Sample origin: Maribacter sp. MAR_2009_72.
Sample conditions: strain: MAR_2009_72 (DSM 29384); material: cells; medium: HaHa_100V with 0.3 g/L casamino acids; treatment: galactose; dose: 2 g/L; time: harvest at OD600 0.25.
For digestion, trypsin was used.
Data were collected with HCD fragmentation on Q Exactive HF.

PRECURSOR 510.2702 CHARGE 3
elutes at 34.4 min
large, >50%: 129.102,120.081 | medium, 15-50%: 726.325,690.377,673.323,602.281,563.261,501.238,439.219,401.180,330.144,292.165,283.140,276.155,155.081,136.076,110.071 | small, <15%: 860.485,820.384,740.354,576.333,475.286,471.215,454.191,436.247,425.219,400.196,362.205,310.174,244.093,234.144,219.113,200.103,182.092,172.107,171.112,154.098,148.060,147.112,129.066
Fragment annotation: 147.112 y1, 234.144 y2, 362.205 y3, 475.286 y4, 576.333 y5, 690.377 y6, 860.485 y8, 129.066 b2, 471.215 b5, 740.354 b8, 129.102 y1-H2O, 454.191 b5-NH3
Candidate peptides:
1. GAENVPTAVNTIQSK, 0.99
Mass error: -0.3 ppm; Matched intensity: 31%; Neutral mass: 1527.789 Da